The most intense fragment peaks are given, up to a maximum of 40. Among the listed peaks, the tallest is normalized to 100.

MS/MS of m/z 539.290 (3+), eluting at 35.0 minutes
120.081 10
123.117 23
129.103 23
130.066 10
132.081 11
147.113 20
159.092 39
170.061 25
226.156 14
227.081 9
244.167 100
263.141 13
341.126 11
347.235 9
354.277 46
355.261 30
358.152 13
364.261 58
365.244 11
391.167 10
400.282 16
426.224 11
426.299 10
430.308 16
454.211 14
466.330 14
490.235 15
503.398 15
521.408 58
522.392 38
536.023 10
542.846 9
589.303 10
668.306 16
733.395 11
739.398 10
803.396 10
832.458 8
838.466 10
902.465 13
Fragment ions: 147.113 y1, 244.167 y2, 733.395 y6, 832.458 y7, 358.152 b3, 129.103 y1-H2O, 226.156 y2-H2O, 341.126 b3-NH3, 454.211 b4-NH3, 668.306 b6-NH3, 391.167 internal M(+15.99)KD, 490.235 internal VM(+15.99)KD, 159.092 imm. W
Interpretation: WGNIVDVVVM(+15.99)KDPK, probability 90%
Calculated monoisotopic mass: 1614.8440 Da
Cleavages seen: 5 of 13
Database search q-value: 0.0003
Organism: Drosophila melanogaster
Residues whose order the peaks leave open: W1-N3, I4-V7, V9-D12

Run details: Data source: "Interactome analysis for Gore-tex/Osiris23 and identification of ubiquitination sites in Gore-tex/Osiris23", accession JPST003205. The sample was obtained from Drosophila melanogaster. The sample: strain: Schneider 2 (S2) cells; material: cultured cells; medium: Sf-900II serum-free medium. Peptides were generated by digestion with trypsin.